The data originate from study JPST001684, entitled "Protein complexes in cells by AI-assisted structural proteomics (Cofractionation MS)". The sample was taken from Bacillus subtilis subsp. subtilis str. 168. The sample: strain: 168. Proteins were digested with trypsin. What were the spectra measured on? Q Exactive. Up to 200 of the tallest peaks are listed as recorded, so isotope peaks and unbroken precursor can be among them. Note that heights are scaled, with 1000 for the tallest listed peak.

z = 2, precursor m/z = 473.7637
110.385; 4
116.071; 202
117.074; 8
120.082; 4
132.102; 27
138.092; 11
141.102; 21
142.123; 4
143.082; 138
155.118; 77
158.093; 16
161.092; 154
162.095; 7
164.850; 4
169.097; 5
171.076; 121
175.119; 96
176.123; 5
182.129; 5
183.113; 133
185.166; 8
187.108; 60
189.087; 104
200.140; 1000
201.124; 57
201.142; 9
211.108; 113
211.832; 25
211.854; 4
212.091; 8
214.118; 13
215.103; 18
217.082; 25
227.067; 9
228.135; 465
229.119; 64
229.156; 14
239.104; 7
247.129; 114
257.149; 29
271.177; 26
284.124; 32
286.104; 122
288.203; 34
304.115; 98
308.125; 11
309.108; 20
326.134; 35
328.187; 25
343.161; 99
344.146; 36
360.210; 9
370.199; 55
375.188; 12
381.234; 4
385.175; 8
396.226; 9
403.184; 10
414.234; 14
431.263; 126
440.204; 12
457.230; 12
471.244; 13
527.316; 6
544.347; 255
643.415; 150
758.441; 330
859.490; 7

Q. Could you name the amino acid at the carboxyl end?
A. Arginine, i.e. R.

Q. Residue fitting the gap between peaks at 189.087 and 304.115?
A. The separation is 115.028, consistent with aspartate (D) at residue mass 115.027.

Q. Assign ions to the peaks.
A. y1 at 175.119, y2 at 288.203, y3 at 431.263, y4 at 544.347, y5 at 643.415, y6 at 758.441, y7 at 859.490, b2 at 189.087, b3 at 304.115, b4 at 403.184, y1-NH3 at 158.093, y2-NH3 at 271.177, y3-NH3 at 414.234, y4-NH3 at 527.316, b2-H2O at 171.076, b3-H2O at 286.104, b4-H2O at 385.175, a2 at 161.092, a4 at 375.188, int DVL at 328.187, int DVLE[Methyl] at 471.244, a2 isotope at 162.095, y1 isotope at 176.123

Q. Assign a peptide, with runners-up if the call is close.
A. STDVLE[Methyl]IR (90%)

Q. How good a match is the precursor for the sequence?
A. theoretical_mz=473.7638; error=-0.3 ppm.

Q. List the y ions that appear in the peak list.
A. y1, y2, y3, y4, y5, y6 and y7.